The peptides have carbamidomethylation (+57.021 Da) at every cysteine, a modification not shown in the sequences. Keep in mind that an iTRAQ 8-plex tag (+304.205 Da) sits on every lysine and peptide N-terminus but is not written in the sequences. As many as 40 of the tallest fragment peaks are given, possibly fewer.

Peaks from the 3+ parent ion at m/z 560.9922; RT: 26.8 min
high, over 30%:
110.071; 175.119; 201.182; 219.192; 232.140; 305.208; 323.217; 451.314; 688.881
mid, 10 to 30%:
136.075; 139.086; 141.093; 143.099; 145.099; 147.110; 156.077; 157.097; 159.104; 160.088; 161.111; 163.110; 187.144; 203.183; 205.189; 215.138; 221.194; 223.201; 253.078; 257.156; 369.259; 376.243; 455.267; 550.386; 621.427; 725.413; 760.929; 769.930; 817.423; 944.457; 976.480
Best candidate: KFEAHLDGR
ID confidence: 0.30
Observed mass: 1679.955 Da
Matched peaks: 110.07 immonium H; 175.12 y1; 232.14 y2; 369.26 b1^2; 725.41 b7^2; 944.46 y8

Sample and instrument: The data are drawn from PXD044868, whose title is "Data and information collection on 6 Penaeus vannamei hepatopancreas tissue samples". The biological material was derived from Penaeus vannamei. Sample conditions: material: hepatopancreas; treatment: white spot syndrome virus infection; time: 12 h post infection. Peptides were produced with trypsin as the protease. The spectra were recorded on Q Exactive HF.